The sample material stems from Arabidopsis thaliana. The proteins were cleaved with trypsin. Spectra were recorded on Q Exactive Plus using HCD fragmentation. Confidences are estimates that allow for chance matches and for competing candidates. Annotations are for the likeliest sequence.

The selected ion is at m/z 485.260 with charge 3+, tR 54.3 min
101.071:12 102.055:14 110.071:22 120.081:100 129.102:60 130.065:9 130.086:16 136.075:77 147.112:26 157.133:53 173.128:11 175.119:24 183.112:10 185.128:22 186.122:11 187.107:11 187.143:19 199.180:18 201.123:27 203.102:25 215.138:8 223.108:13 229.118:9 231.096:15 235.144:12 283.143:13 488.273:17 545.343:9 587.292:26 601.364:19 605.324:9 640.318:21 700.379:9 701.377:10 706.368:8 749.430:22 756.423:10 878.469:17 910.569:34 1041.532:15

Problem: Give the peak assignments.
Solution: 102.06 -> immonium E, 120.08 -> immonium F, 129.10 -> y1-H2O, 130.09 -> y1-NH3, 136.08 -> immonium Y, 147.11 -> y1, 157.13 -> a2, 185.13 -> b2, 201.12 -> int EV-CO, 229.12 -> int EV, 545.34 -> y4, 749.43 -> y6, 878.47 -> y7, 1041.53 -> y8

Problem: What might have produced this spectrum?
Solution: {"ALEVYEGFK(gg)GVK": 0.99}

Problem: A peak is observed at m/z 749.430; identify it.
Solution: The peak at m/z 749.430 is the ion y6, which here means the last 6 residues (GFKGVK), charge 1+.

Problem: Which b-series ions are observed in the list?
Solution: b2.